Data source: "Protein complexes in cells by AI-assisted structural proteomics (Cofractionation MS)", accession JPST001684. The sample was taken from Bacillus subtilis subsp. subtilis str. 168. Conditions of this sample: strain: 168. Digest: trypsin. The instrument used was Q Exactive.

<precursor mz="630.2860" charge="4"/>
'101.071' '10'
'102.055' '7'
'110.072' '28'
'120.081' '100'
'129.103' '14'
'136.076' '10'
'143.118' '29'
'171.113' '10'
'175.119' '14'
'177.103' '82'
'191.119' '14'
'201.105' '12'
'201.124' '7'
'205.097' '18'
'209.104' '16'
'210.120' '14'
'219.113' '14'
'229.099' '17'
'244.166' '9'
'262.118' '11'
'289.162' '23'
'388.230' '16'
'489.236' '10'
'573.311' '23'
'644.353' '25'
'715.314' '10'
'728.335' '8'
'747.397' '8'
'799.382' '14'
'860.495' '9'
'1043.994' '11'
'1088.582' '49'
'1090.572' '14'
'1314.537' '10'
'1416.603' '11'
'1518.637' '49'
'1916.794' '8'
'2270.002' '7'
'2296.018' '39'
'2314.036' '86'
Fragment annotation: [(101.071, "imm(Q)"), (110.072, "imm(H)"), (120.081, "imm(F)"), (136.076, "imm(Y)"), (143.118, "GI-28 internal"), (171.113, "GI internal"), (175.119, "y(1)"), (177.103, "a(2)"), (201.105, "PM-28 internal"), (205.097, "b(2)"), (229.099, "PM internal"), (262.118, "b(3)"), (289.162, "y(3)"), (388.230, "y(4)"), (573.311, "y(6)"), (644.353, "y(7)"), (715.314, "y(19)^3+"), (1518.637, "b(13)"), (1916.794, "y(17)"), (2296.018, "y(21)-18"), (2314.036, "y(21)")]
Sequence: GFGILNHTFDSYQPMQAGQVGGR plus a calcium ion in place of two protons (+37.947 Da), site not determined
Reliability: about even
Close rivals: n/a
Precursor neutral mass: 2517.115 Da